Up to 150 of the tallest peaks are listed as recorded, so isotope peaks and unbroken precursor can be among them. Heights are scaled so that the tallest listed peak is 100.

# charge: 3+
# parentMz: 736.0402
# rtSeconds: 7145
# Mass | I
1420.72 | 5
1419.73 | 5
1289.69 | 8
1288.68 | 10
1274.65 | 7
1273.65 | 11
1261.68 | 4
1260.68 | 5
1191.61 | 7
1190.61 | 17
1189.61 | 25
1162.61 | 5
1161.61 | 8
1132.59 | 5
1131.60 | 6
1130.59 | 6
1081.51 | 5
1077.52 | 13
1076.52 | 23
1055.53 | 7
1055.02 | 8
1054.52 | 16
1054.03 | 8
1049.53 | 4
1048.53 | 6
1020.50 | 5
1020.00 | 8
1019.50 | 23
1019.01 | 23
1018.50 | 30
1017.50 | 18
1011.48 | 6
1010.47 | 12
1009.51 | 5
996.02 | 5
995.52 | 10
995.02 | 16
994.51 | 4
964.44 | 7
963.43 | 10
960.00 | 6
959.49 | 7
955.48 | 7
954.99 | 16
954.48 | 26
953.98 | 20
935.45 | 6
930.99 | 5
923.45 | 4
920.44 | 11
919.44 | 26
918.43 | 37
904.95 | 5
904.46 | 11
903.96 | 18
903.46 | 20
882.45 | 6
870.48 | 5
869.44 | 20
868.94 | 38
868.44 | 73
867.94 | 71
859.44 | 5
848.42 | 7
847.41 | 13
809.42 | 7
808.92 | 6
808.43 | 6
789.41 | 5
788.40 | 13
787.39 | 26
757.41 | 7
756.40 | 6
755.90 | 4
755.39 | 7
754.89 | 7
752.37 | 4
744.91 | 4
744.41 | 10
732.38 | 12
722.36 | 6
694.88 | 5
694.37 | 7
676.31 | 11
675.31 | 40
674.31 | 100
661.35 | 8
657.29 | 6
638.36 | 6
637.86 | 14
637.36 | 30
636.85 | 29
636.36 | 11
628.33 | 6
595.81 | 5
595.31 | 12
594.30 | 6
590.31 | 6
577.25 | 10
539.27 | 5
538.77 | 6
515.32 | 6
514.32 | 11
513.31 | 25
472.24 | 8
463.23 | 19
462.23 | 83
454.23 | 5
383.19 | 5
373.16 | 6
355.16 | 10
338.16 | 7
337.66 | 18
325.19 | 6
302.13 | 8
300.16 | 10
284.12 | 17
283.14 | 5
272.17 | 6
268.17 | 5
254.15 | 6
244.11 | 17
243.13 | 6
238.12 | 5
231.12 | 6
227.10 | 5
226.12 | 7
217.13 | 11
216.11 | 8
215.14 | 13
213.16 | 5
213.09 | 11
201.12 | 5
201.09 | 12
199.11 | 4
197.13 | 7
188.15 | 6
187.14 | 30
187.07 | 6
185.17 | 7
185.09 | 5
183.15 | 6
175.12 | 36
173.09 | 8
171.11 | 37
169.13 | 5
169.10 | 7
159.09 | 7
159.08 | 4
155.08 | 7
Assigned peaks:
mz,ion
175.12,y1 +R
462.23,y4 +TGE
577.25,y5 +D
674.31,y6 +P
337.66,y6++
787.39,y7 +L
918.43,y8 +M
1017.50,y9 +V
1130.59,y10 +L
867.94,y16++
903.46,y17++ +A
953.98,y18++ +T
1018.50,y19++ +E
171.11,b2 +VA
300.16,b3 +E
472.24,b5 +TA
963.43,b10
1076.52,b11 +L
1189.61,b12 +L
1288.68,b13 +V
1419.73,b14 +M
657.29,y6-NH3
383.19,b4-H2O
454.23,b5-H2O
935.45,a10
1048.53,a11
1161.61,a12
1260.68,a13
155.08,TA-H2O internal
159.08,TG internal
169.10,AP internal
173.09,TA internal
185.09,PD-CO internal
185.17,VL-CO internal
187.07,GE internal
201.09,AE internal
213.09,PD internal
213.16,VL internal
231.12,VM internal
284.12,AET-H2O internal
302.13,AET internal
338.16,y6++ 13C
463.23,y4 13C
675.31,y6 13C
676.31,y6 13C2
788.40,y7 13C
868.44,y16++ 13C
868.94,y16++ 13C2
869.44,y16++ 13C3
903.96,y17++ 13C
904.46,y17++ 13C2
919.44,y8 13C
920.44,y8 13C2
954.48,y18++ 13C
954.99,y18++ 13C2
955.48,y18++ 13C3
964.44,b10 13C
1019.01,y19++ 13C
1019.50,y19++ 13C2
1020.00,y19++ 13C3
1049.53,a11 13C
1077.52,b11 13C
1131.60,y10 13C
1132.59,y10 13C2
1162.61,a12 13C
1190.61,b12 13C
1191.61,b12 13C2
1261.68,a13 13C
1289.69,b13 13C
1420.72,b14 13C
Sequences that fit:
- VAETAPEGSVLLVMLPDTGER, carrying a sodium ion in place of a proton (+21.982 Da) at an undetermined site (probable)
From protein: Cysteine synthase B (cysK, Q5LR83)
Protein's organism: Ruegeria pomeroyi
Neutral mass: 2205.099 Da

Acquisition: Organisms in this study: Alteromonas macleodii and Ruegeria pomeroyi DSS-3. Conditions of this sample: strain: DSS-3; material: cells; medium: glucose + acetate. The proteins underwent trypsin digestion. Spectrometer: Orbitrap Fusion.